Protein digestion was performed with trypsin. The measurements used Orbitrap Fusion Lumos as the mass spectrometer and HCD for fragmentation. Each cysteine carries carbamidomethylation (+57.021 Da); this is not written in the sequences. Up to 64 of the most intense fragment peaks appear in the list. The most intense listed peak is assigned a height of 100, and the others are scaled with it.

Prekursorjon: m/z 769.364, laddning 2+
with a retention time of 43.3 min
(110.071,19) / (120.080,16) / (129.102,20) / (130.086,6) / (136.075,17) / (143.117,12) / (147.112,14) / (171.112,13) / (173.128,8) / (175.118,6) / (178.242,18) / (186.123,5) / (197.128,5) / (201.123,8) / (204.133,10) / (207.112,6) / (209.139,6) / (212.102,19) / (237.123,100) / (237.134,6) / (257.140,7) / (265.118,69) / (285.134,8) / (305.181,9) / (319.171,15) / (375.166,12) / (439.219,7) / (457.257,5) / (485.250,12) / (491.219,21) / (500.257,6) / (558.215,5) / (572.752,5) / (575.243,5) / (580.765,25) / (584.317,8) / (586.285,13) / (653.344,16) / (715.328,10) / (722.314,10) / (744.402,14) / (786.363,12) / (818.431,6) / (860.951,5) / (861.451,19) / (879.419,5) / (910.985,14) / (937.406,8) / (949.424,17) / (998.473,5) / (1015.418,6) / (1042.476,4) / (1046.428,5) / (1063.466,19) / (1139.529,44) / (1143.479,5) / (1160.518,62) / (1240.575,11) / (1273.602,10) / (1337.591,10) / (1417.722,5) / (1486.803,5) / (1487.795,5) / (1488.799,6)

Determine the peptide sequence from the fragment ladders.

The uncharged mass of the precursor at m/z 769.364 (2+) is 1536.713 Da.

y series read C-terminus first; origin at water plus a proton (19.018):
y1 147.112: +128.094 = K
y3 439.219: +292.107 = a gap that may be E + Y (this step gives no order)
y4 586.285: +147.066 = F
y5 715.328: +129.043 = E
y6 786.363: +71.035 = A
y7 949.424: +163.061 = Y
y8 1063.466: +114.042 = N
y9 1160.518: +97.052 = P
y10 1273.602: +113.084 = L/I
What is left from the last y ion to MH+: 264.12 = a gap that may be T + Y (this step gives no order)

Putting the steps together: {264.12}LPNYAEF{292.107}K. This is not a full sequence. Read L as L or I.

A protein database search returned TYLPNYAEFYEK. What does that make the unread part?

264.12: TY, 264.111 by calculation
292.107: YE, 292.106 by calculation
Calculated mass 1536.714 Da; observed 1536.713 Da.

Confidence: 0.99
Fragment ions: 147.112 -> y1 | 439.219 -> y3 | 586.285 -> y4 | 715.328 -> y5 | 786.363 -> y6 | 949.424 -> y7 | 1063.466 -> y8 | 1160.518 -> y9 | 580.765 -> y9++ | 1273.602 -> y10 | 265.118 -> b2 | 129.102 -> y1-H2O | 130.086 -> y1-NH3 | 1143.479 -> y9-NH3 | 237.123 -> a2 | 212.102 -> int. PN | 375.166 -> int. PNY | 575.243 -> int. PNYAE | 722.314 -> int. PNYAEF | 120.080 -> immonium F | 136.075 -> immonium Y
Likely also present: SLFHVSFPYADRPVAQIATGK (3+), giving 201.123 -> b2 | 204.133 -> y2 | 305.181 -> y3 | 485.250 -> b4 | 584.317 -> b5 | 1486.803 -> y14